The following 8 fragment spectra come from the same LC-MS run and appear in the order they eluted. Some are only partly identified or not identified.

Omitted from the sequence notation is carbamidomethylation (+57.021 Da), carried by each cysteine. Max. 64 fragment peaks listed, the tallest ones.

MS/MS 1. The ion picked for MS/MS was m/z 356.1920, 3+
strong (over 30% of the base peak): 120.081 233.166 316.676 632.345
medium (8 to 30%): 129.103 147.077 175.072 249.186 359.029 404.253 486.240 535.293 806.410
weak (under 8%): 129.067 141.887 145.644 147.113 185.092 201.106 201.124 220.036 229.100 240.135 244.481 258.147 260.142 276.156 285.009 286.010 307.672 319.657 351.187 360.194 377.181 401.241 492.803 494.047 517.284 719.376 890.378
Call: FISSPMKEK, 99%
Calculated mass: 1065.5529 Da | Observed mass: 1065.554 Da
Annotation: y1 = 147.113, y2 = 276.156, y3 = 404.253, y4 = 535.293, y5 = 632.345, y5^2+ = 316.676, y6 = 719.376, y6^2+ = 360.194, y7 = 806.410, y1-H2O = 129.103, y2-H2O = 258.147, y4-H2O = 517.284, y5-H2O^2+ = 307.672, y6-H2O^2+ = 351.187, a2 = 233.166, int SS-CO = 147.077, int SS = 175.072, int SP = 185.092, int PM-CO = 201.106, int IS = 201.124, int PM = 229.100, int MK = 260.142, int PMKE = 486.240, imm F = 120.081

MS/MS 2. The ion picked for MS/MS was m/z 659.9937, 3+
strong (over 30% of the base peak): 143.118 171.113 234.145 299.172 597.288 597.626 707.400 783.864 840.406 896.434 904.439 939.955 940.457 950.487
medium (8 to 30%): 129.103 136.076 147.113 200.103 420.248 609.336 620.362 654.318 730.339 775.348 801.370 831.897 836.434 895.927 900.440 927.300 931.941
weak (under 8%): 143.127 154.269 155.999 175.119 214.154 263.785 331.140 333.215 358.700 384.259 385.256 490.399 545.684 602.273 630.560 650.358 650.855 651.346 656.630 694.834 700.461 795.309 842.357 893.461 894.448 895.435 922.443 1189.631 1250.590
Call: VAQLCRGDQGGESSLSVSK, 99%
Calculated mass: 1976.9586 Da | Observed mass: 1976.959 Da
Annotation: y1 = 147.113, y2 = 234.145, y3 = 333.215, y4 = 420.248, y6 = 620.362, y7 = 707.400, y8 = 836.434, y9 = 893.461, y10 = 950.487, y12^2+ = 597.288, y13 = 1250.590, y15^2+ = 783.864, y16^2+ = 840.406, y17^2+ = 904.439, y18^2+ = 939.955, b2 = 171.113, b3 = 299.172, b8 = 900.440, y1-H2O = 129.103, y15-NH3^2+ = 775.348, y16-NH3^2+ = 831.897, y17-H2O^2+ = 895.435, y17-NH3^2+ = 895.927, a2 = 143.118, parent-NH3^3+ = 654.318, int AQ = 200.103, y17-NH3^2+ iso1 = 896.434, y18^2+ iso1 = 940.457

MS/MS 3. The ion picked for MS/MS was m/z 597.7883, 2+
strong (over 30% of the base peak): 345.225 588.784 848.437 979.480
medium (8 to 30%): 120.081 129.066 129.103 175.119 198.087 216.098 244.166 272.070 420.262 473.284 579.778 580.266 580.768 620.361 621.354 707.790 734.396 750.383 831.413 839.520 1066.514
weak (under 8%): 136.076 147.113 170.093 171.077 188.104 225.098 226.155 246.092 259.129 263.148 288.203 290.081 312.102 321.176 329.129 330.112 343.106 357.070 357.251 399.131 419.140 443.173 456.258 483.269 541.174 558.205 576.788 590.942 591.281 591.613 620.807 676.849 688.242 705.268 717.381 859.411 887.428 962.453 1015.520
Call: QSMNNFQGLR, 99%
Calculated mass: 1193.5611 Da | Observed mass: 1193.562 Da
Annotation: y1 = 175.119, y2 = 288.203, y3 = 345.225, y4 = 473.284, y6 = 734.396, y7 = 848.437, y8 = 979.480, y9 = 1066.514, b2 = 216.098, y4-NH3 = 456.258, y7-NH3 = 831.413, y8-NH3 = 962.453, b2-H2O = 198.087, b3-H2O = 329.129, b3-NH3 = 330.112, b4-H2O = 443.173, b6-NH3 = 705.268, a2 = 188.104, parent-H2O^2+ = 588.784, int MN = 246.092, imm F = 120.081

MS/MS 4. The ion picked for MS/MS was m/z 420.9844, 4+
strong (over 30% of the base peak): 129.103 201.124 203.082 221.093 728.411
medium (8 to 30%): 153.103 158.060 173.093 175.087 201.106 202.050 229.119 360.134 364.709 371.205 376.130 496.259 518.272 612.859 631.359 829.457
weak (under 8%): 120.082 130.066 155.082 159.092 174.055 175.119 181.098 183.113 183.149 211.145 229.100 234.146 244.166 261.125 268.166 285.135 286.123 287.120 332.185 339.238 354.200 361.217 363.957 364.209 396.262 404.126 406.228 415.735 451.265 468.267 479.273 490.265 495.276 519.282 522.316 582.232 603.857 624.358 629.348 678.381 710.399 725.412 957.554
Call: VEPMGPLKTPLFHSK, 99%
Calculated mass: 1679.9069 Da | Observed mass: 1679.908 Da
Annotation: y2 = 234.146, y3 = 371.205, y4 = 518.272, y5 = 631.359, y6 = 728.411, y6^2+ = 364.709, y7 = 829.457, y8 = 957.554, y11^2+ = 612.859, y12^2+ = 678.381, y13^4+ = 363.957, b2 = 229.119, y1-H2O = 129.103, y6-H2O = 710.399, y7-H2O^2+ = 406.228, y11-H2O^2+ = 603.857, a2 = 201.124, int GPL = 268.166, int PMG = 286.123, int PLK = 339.238, int GPLK = 396.262, int PLFH = 495.276, int PMGPL = 496.259, int PMGPLK = 624.358, imm F = 120.082, y13^4+ iso1 = 364.209

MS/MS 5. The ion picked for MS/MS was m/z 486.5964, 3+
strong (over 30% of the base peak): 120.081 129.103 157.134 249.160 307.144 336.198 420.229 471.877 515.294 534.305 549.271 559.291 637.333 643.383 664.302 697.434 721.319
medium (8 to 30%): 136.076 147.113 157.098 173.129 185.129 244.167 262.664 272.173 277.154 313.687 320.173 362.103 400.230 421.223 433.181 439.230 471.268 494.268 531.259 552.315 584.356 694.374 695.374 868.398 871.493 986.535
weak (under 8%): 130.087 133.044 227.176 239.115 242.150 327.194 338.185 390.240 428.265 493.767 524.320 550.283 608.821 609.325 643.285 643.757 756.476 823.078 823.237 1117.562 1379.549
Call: ALGVMDDLKSGVPR, 99%
Calculated mass: 1456.7708 Da | Observed mass: 1456.767 Da
Annotation: y2 = 272.173, y4 = 428.265, y5 = 515.294, y6 = 643.383, y7 = 756.476, y8 = 871.493, y9 = 986.535, y9^2+ = 493.767, y10 = 1117.562, y10^2+ = 559.291, y11^2+ = 608.821, y12^2+ = 637.333, b2 = 185.129, b3 = 242.150, y6-NH3^2+ = 313.687, y10-H2O^2+ = 550.283, a2 = 157.134, int MDD = 362.103, y9^2+ iso1 = 494.268, y11^2+ iso1 = 609.325

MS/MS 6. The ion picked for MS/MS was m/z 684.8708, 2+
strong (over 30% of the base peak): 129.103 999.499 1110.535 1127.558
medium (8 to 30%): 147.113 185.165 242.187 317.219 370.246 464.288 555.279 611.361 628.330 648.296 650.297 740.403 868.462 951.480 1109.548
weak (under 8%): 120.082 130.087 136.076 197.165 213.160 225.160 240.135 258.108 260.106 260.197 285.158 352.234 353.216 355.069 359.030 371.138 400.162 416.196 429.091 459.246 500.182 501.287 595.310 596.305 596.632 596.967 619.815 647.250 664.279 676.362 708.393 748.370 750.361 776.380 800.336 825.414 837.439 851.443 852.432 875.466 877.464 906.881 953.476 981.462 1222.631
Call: LKQMQEFFGLK, 99%
Calculated mass: 1367.7271 Da | Observed mass: 1367.727 Da
Annotation: y1 = 147.113, y2 = 260.197, y3 = 317.219, y4 = 464.288, y5 = 611.361, y6 = 740.403, y7 = 868.462, y8 = 999.499, y9 = 1127.558, y10^2+ = 628.330, b2 = 242.187, b3 = 370.246, b4 = 501.287, b9 = 1109.548, b9^2+ = 555.279, b10 = 1222.631, y1-H2O = 129.103, y1-NH3 = 130.087, y9-NH3 = 1110.535, y10-NH3^2+ = 619.815, b2-NH3 = 225.160, b3-H2O = 352.234, b3-NH3 = 353.216, parent-NH3^2+ = 676.362, int QE = 258.108, int QM = 260.106, imm F = 120.082

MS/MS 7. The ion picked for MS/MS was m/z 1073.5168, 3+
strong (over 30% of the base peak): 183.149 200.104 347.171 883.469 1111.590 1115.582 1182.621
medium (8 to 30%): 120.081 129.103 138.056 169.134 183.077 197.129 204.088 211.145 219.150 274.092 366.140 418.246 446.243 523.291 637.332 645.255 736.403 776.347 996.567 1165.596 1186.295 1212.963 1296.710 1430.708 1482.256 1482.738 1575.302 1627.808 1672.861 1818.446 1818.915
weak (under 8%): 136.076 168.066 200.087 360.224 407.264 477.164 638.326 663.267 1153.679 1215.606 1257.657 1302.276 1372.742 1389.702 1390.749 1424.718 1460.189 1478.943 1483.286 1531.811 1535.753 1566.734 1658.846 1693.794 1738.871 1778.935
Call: SEMESVLAQLDNYGQQ(+0.98)ELADLFVNYNVK, 30% / SEMESVLAQLDNYGQQELADLFVNYNVK as its M+1 isotope, 25% / SEMESVLAQLDNYGQ(+0.98)QELADLFVNYNVK, 25%
Observed mass: 3217.529 Da
Annotation for the leading candidate: y3 = 360.224, y4 = 523.291, y5 = 637.332, y6 = 736.403, y7 = 883.469, y8 = 996.567, y9 = 1111.590, y10 = 1182.621, y15 = 1738.871, b4 = 477.164, b6 = 663.267, b7 = 776.347, y1-H2O = 129.103, y10-NH3 = 1165.596, b6-H2O = 645.255, imm F = 120.081, imm Y = 136.076

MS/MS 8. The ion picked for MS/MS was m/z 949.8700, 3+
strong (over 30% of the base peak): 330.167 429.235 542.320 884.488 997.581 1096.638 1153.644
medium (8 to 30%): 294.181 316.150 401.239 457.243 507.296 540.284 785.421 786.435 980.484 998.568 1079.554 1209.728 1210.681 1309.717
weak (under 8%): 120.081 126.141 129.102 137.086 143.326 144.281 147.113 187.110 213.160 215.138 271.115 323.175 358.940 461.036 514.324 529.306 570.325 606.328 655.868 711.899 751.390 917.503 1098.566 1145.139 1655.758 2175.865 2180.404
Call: (+43.01)-ITDVIPSEAINELTVLVLVNTIYFK, 90%
Calculated mass: 2846.5681 Da | Observed mass: 2846.588 Da
Annotation: y1 = 147.113, y2 = 294.181, y3 = 457.243, y4 = 570.325, y6 = 785.421, y7 = 884.488, y8 = 997.581, y9 = 1096.638, y10 = 1209.728, b7-H2O = 751.390, a1 = 129.102, int TDV = 316.150, int TDVI = 429.235, imm F = 120.081

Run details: Species of origin: Homo sapiens. The study compares the secreted proteins (secretome) of parental MDA-MB-231 breast cancer cells and a bone-tropic subclone (1833). Both were grown under normoxia or hypoxia for 24 h. Conditioned media were analysed by label-free proteomics (two repeats) and by SILAC with standard and reverse labelling (two repeats). Experimental condition: strain: MDA-MB-231 parental; material: conditioned medium (secretome); treatment: normoxia (21% oxygen); time: 24 h; medium: serum-free DMEM; method: label-free. The digest was prepared with trypsin. The technique used to fragment the peptides was HCD.